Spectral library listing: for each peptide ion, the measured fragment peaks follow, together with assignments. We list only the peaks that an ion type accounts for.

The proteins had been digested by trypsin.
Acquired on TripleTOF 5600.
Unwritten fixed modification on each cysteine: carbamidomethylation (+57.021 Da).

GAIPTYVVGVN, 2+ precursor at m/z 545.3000
133.061 (100.00) "y1"
289.149 (33.33) "y3"
371.198 (24.99) "y4-NH3"
388.221 (25.02) "y4"
487.284 (53.56) "y5"
650.353 (24.99) "y6"
801.449 (16.66) "b8"
848.457 (91.65) "y8"
939.540 (16.66) "b10-H2O"
Match confidence: confident